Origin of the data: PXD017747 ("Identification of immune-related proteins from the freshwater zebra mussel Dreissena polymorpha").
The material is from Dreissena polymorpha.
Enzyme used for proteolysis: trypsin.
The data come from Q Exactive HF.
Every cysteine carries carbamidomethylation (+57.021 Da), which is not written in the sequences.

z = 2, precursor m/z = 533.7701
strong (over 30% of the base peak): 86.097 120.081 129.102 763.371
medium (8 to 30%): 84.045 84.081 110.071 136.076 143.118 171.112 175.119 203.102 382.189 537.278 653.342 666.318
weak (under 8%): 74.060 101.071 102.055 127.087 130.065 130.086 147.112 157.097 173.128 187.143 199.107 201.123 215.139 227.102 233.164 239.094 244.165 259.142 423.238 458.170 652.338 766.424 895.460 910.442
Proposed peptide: GVFPENFTR (prob. 0.99)
Theoretical neutral mass: 1065.5243 Da
Bonds covered: 6 of 8
Protein match: SH3 domain-containing protein (DPMN_078122, A0A9D3YLN4)
Protein's organism: Dreissena polymorpha
Neutral mass: 1065.526 Da
Stretches of unproven order: G1-V2, F7-T8
What each peak is:
- y1, 175.119
- y3, 423.238
- y4, 537.278
- y5, 666.318
- y6, 763.371
- y6++, 382.189
- y7, 910.442
- b2, 157.097
- y2-NH3, 259.142
- a2, 129.102
- PE-CO internal, 199.107
- PE internal, 227.102
- imm T, 74.060
- imm E-H2O, 84.045
- imm E, 102.055
- imm F, 120.081